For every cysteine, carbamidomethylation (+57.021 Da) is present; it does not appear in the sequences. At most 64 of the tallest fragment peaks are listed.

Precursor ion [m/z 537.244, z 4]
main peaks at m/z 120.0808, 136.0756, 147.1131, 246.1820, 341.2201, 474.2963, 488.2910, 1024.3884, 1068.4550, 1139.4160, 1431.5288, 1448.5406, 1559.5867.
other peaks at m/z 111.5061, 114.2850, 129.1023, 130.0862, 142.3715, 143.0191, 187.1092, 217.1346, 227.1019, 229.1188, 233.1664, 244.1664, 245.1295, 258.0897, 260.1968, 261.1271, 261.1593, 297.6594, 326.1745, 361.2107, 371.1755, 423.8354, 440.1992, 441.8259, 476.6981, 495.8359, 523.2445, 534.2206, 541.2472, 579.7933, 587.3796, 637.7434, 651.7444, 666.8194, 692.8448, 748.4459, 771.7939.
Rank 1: DQMQQQLNDYEQLLDVK with a potassium ion in place of a proton (+37.956 Da) (unlocalised), 90%
Source protein: Lamin-B1 (LMNB1, P20700)
Observed mass: 2144.947 Da
Peak annotations:
  129.1023 y_1-H2O
  130.0862 y_1-NH3
  136.0756 imm Y
  147.1131 y_1
  229.1188 int LD
  246.1820 y_2
  361.2107 y_3
  474.2963 y_4
  587.3796 y_5
  1024.3884 b_8
  1139.4160 b_9
  1431.5288 b_11
  1559.5867 b_12

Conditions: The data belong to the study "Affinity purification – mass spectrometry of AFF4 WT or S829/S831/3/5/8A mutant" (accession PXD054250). The sample analysed here came from Homo sapiens. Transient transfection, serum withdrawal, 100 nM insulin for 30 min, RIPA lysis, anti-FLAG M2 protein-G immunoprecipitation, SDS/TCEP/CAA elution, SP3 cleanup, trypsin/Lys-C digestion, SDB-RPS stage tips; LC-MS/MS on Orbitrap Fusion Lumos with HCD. Experimental condition: strain: HEK293T; material: cells; treatment: insulin; dose: 100 nM; time: 30 min; extract: anti-FLAG immunoprecipitation. Protein digestion was performed with trypsin. Acquired on Orbitrap Fusion Lumos. Where isotope peaks gave a fragment's charge, it was converted to its singly charged m/z.